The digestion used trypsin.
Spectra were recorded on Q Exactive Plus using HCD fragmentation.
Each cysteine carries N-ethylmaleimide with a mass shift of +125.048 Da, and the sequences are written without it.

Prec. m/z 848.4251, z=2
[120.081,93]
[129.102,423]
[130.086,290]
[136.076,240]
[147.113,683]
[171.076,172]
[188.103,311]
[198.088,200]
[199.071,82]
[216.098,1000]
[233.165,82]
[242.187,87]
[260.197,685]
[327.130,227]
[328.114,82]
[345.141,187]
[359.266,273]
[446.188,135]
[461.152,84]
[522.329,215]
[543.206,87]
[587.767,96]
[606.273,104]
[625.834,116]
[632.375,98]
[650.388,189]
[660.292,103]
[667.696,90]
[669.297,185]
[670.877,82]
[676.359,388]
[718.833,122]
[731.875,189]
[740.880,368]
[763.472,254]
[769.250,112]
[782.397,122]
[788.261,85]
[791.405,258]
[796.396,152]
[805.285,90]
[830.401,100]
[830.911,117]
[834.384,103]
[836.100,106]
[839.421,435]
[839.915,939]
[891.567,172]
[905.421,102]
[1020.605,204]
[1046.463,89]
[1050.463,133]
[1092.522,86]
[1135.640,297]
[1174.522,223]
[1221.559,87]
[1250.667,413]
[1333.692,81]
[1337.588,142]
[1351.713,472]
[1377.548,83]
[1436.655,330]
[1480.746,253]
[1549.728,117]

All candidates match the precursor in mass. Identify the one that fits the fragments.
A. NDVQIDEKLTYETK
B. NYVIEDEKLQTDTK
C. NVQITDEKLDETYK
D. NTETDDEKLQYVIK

Answer: D

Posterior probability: 0.99
Explained peaks: 216.098 b2, 839.915 p-NH3²⁺, 260.197 y2, 147.113 y1, 1351.713 y11, 839.421 p-H2O²⁺, 129.102 y1-H2O, 1250.667 y10, 676.359 y11²⁺, 740.880 y12²⁺, 1436.655 b12, 188.103 a2, 1135.640 y9, 130.086 y1-NH3, 359.266 y3, 791.405 y13²⁺, 763.472 y6, 1480.746 y12, 136.076 immonium Y, 327.130 b3-H2O, 1174.522 b10, 522.329 y4, 1020.605 y8, 198.088 b2-H2O, 650.388 y5, 731.875 y12-H2O²⁺, 345.141 b3, 669.297 b11²⁺, 891.567 y7, 1337.588 b11, 446.188 b4, 782.397 y13-H2O²⁺, 718.833 b12²⁺, 1549.728 b13, 625.834 y10²⁺, 660.292 b11-H2O²⁺, 587.767 b10²⁺, 805.285 b7, 1046.463 b9, 242.187 y2-H2O, 543.206 b5-H2O, 788.261 b7-NH3, 461.152 internal ETDD, 199.071 b2-NH3, 328.114 b3-NH3, 1333.692 y11-H2O